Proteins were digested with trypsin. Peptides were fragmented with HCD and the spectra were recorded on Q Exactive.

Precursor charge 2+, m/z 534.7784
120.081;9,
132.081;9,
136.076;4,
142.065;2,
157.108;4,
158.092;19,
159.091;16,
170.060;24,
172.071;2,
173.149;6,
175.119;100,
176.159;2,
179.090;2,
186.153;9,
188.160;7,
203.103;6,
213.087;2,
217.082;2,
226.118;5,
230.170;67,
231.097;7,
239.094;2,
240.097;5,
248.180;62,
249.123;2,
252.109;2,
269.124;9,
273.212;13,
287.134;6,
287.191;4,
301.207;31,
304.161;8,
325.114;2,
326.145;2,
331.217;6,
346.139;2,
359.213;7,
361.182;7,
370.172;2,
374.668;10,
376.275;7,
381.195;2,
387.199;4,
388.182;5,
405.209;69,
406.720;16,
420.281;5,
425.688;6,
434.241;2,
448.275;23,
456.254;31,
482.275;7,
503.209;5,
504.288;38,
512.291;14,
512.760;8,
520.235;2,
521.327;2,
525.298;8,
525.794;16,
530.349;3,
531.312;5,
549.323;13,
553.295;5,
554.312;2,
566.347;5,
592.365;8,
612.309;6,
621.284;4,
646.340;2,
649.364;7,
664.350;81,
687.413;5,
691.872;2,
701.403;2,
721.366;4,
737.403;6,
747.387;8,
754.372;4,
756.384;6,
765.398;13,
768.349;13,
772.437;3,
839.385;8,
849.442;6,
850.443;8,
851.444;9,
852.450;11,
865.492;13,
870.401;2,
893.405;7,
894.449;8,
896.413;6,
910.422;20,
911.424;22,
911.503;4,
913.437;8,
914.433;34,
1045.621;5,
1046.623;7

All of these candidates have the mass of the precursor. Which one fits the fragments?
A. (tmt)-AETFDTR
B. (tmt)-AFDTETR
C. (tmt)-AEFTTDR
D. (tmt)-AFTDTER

D, i.e. (tmt)-AFTDTER.

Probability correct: 99%
Peak identities: 175.119 = y1, 304.161 = y2, 405.209 = y3, 520.235 = y4, 621.284 = y5, 768.349 = y6, 301.207 = b1, 448.275 = b2, 549.323 = b3, 664.350 = b4, 765.398 = b5, 157.108 = y1-H2O, 158.092 = y1-NH3, 287.134 = y2-NH3, 387.199 = y3-H2O, 388.182 = y3-NH3, 503.209 = y4-NH3, 252.109 = y4-NH3^2, 531.312 = b3-H2O, 646.340 = b4-H2O, 747.387 = b5-H2O, 273.212 = a1, 420.281 = a2, 521.327 = a3, 737.403 = a5, 120.081 = imm(F), 230.170 = cleaved tag